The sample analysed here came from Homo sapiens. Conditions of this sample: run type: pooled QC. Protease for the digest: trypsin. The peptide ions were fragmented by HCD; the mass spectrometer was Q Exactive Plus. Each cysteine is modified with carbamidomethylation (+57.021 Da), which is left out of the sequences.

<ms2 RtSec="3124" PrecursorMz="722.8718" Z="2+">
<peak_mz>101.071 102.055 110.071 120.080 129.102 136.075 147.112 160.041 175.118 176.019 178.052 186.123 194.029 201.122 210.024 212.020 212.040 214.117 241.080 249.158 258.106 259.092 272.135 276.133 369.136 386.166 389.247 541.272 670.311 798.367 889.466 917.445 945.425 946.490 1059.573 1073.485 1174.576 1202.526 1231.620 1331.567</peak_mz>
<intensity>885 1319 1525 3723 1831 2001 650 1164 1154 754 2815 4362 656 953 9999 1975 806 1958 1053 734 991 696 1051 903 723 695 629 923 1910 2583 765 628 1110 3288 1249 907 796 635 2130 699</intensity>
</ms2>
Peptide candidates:
#1 NVGDIGGNETVTLR, probability 90%
Molecular formula: C59H101N19O23
Mass error: -1.9 ppm
Explained intensity: 29%
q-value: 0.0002
Species: Homo sapiens
Peaks accounted for:
102.055,imm(E)
175.118,y1
186.123,a2
214.117,b2
369.136,b4-NH3
386.166,b4
389.247,y3
889.466,y8
946.490,y9
1059.573,y10
1231.620,y12